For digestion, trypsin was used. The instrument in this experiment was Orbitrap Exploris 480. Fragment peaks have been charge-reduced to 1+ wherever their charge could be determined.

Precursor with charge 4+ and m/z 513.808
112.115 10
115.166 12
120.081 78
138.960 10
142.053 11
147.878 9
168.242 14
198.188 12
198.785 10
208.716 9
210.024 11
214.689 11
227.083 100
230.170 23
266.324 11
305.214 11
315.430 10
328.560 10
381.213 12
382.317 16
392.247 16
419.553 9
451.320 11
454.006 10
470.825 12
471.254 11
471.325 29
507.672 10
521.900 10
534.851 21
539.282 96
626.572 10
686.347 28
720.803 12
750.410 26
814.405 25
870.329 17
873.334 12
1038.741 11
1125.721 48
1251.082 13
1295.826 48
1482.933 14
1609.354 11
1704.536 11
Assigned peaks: 451.320 -> y1, 470.825 -> y3(2+), 534.851 -> y4(2+), 1125.721 -> y5, 1295.826 -> y7, 392.247 -> b1, 539.282 -> b2, 686.347 -> b3, 814.405 -> b5, 750.410 -> b5-CH4SO, 120.081 -> F immonium, 305.214 -> tag ion
Best candidate: [+304.2071]-SM[+15.9949]FAGLGQGK[+304.2071]K[+304.2071]
How sure: near certain
Calculated monoisotopic mass: 2051.2019 Da
Cleavages seen: 9 of 10
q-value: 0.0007
Neutral mass: 2051.203 Da
Order taken from the database: G9-K10